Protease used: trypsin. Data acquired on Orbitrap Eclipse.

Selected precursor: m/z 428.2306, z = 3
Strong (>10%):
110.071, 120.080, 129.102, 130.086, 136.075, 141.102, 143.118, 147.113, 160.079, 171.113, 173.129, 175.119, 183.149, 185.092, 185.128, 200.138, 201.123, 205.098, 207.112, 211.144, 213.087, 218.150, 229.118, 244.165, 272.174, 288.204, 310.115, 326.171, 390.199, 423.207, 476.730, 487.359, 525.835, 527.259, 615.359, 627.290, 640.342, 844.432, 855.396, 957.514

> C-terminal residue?
K = lysine.

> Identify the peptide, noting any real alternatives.
#1 LPDIGFLHGDAK 0.99

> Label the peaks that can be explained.
147.113 -> y1, 218.150 -> y2, 390.199 -> y4, 527.259 -> y5, 640.342 -> y6, 844.432 -> y8, 957.514 -> y9, 211.144 -> b2, 326.171 -> b3, 129.102 -> y1-H2O, 130.086 -> y1-NH3, 200.138 -> y2-H2O, 201.123 -> y2-NH3, 183.149 -> a2, 143.118 -> IG-CO internal, 171.113 -> IG internal, 185.092 -> PD-CO internal, 205.098 -> GF internal, 213.087 -> PD internal, 229.118 -> DI internal, 310.115 -> HGD internal, 110.071 -> Imm-H, 120.080 -> Imm-F

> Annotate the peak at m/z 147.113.
At m/z 147.113 the ion is y1, which denotes the last residue (K), charge 1+.